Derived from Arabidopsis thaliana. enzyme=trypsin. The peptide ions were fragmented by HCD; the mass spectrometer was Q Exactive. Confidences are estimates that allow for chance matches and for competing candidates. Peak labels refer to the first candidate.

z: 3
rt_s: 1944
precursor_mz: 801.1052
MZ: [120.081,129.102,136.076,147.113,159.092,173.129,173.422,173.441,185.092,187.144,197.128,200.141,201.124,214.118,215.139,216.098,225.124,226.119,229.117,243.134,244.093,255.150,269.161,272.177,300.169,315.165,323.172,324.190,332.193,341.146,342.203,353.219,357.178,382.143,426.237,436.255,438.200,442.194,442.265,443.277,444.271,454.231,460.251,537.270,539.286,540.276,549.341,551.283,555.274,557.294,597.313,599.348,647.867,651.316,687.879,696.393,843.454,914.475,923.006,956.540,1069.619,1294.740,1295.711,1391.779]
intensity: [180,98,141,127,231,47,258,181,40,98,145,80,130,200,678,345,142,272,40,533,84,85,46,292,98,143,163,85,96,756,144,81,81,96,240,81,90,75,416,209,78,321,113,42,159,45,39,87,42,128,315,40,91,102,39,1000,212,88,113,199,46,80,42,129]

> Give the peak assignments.
147.113: y1
332.193: y3
460.251: y4
597.313: y5
843.454: y7
956.540: y8
1069.619: y9
599.348: y10++
1294.740: y11
647.867: y11++
1391.779: y12
696.393: y12++
923.006: y16++
243.134: b2
342.203: b3
557.294: b5
129.102: y1-H2O
315.165: y3-NH3
687.879: y12-NH3++
225.124: b2-H2O
324.190: b3-H2O
539.286: b5-H2O
540.276: b5-NH3
215.139: a2
201.124: internal DL-CO
214.118: internal VN
216.098: internal NT
226.119: internal PQ
229.117: internal DL
244.093: internal QD
323.172: internal PPQ
341.146: internal PQD
357.178: internal QDL
436.255: internal LPPQ
442.194: internal TPQD
454.231: internal PQDL
549.341: internal PPQLL
551.283: internal PQDLP
120.081: imm F

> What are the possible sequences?
ELVNTPQDLPPQLLFVHQGQK - 0.99